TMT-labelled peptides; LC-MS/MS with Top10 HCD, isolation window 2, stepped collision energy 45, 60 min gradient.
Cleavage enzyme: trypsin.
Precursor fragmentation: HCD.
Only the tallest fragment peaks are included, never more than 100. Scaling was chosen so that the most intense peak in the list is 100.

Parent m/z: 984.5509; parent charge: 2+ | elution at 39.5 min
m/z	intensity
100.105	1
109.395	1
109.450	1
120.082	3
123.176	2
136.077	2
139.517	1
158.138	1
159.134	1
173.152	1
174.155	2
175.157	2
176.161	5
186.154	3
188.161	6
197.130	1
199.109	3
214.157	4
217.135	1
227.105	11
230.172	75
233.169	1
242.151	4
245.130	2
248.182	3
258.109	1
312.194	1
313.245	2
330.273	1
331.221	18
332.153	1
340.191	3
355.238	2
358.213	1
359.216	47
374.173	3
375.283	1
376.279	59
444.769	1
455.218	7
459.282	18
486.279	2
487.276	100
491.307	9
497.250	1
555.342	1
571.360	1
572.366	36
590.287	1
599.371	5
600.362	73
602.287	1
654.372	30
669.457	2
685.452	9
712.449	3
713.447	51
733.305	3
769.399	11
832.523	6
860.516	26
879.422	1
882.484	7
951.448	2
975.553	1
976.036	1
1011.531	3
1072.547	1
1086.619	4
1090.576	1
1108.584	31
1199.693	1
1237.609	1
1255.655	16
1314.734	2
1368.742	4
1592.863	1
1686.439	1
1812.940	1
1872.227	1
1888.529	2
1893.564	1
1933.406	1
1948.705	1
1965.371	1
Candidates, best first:
1) (tmt)-EQIIFPEIDYDK(tmt) (prob. 99%)
Mods: a TMT 6/10/11-plex tag on the N-terminus and a TMT 6/10/11-plex tag on K12
Precursor mass error: +10.9 ppm
Bond coverage: 11 of 11
Measured neutral mass: 1967.087 Da
Order not fixed by the main ion series: none
Peak identities: 376.279 = y1+ | 491.307 = y2+ | 654.372 = y3+ | 769.399 = y4+ | 882.484 = y5+ | 1011.531 = y6+ | 1108.584 = y7+ | 1255.655 = y8+ | 1368.742 = y9+ | 359.216 = b1+ | 487.276 = b2+ | 600.362 = b3+ | 713.447 = b4+ | 860.516 = b5+ | 1086.619 = b7+ | 1199.693 = b8+ | 1314.734 = b9+ | 1090.576 = y7-H2O+ | 1592.863 = y11-NH3+ | 331.221 = a1+ | 459.282 = a2+ | 572.366 = a3+ | 685.452 = a4+ | 832.523 = a5+ | 975.553 = parent-H2O++ | 976.036 = parent-NH3++ | 199.109 = int(PE-CO) | 214.157 = int(QI-CO) | 217.135 = int(FP-CO) | 227.105 = int(PE) | 242.151 = int(QI) | 245.130 = int(FP) | 340.191 = int(PEI) | 355.238 = int(QII) | 374.173 = int(FPE) | 455.218 = int(PEID) | 120.082 = imm(F) | 136.077 = imm(Y) | 230.172 = cleaved tag